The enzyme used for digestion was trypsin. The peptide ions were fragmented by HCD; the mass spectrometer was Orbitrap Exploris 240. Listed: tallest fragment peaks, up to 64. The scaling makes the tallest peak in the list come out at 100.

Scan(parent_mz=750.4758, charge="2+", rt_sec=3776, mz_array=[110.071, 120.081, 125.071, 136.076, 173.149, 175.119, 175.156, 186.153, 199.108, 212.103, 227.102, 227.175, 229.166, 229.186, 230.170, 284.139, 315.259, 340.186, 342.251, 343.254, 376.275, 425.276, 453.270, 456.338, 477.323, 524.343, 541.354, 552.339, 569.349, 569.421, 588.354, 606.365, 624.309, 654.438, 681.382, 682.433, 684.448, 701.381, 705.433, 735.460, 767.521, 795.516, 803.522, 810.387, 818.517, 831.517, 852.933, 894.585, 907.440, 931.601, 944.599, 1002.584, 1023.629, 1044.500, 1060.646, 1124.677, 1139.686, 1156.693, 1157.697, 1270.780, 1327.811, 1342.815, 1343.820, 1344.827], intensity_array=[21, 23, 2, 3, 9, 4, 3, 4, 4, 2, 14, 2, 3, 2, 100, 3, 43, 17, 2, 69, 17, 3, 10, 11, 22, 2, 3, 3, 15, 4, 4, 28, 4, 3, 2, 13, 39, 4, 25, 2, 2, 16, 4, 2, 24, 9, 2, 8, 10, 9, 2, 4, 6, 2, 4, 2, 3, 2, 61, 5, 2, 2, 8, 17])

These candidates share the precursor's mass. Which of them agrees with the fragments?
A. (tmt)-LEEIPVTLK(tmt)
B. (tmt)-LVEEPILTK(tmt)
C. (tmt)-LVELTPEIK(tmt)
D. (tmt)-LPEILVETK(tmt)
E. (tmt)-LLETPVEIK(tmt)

Answer: D
Matched ions (b and y): 4 for A, 6 for B, 5 for C, 15 for D and 5 for E.

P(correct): 99%
Peak annotations: 199.108 = int(PE-CO), 227.102 = int(PE), 227.175 = int(IL), 230.170 = whole tag, 315.259 = a1, 340.186 = int(PEI), 343.254 = b1, 376.275 = y1, 453.270 = int(PEIL), 477.323 = y2, 541.354 = a3, 552.339 = int(PEILV), 569.349 = b3, 588.354 = y3-H2O, 606.365 = y3, 654.438 = a4, 681.382 = int(PEILVE), 682.433 = b4, 705.433 = y4, 767.521 = a5, 795.516 = b5, 818.517 = y5, 894.585 = b6, 931.601 = y6, 1023.629 = b7, 1060.646 = y7, 1124.677 = b8, 1139.686 = y8-H2O, 1157.697 = y8
Likely also present: (tmt)-LIIDFIPNHTSDK(tmt)HPWFQSSR [z=4] - 175.119 = y1, 456.338 = b2, 569.421 = b3, 624.309 = y5, 684.448 = b4, 810.387 = y6, 831.517 = b5, 907.440 = y7, 944.599 = b6, 1044.500 = y8